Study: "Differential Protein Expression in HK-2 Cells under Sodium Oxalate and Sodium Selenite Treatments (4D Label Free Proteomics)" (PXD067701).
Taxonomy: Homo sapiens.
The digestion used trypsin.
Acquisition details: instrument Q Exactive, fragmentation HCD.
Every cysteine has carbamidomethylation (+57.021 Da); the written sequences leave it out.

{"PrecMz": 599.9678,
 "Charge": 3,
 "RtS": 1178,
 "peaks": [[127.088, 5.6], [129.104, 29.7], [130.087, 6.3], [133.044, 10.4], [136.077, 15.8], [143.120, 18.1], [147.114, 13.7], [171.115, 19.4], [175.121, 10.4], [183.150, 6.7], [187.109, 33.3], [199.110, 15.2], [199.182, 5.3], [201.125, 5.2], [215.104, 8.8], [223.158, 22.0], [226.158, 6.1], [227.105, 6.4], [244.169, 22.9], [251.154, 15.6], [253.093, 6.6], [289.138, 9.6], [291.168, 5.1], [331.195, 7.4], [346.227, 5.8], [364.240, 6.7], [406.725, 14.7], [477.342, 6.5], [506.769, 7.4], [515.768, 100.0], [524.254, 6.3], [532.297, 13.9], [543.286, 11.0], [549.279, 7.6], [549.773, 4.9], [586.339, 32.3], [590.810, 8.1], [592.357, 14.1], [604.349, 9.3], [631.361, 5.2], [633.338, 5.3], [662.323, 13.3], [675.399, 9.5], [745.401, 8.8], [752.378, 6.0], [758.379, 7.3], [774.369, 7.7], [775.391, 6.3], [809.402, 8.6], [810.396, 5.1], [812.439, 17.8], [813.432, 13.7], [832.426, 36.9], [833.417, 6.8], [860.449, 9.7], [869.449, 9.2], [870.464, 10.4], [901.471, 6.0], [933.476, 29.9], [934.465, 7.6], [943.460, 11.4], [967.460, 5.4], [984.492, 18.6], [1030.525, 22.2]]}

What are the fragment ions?
y1-H2O 129.104, y2 244.169, a2 223.158, b2 251.154, b5 592.357, y4 532.297, y1 147.114, Imm-C(cam) 133.044, y7 860.449, y6 745.401, b7 809.402, y13²⁺ 774.369, b3 364.240, y1-NH3 130.087, y2-H2O 226.158, b6 752.378, b3-H2O 346.227, y5 631.361

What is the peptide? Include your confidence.
* HILLDCGEDNVCKPK - confident

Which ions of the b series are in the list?
b2, b3, b5, b6 and b7.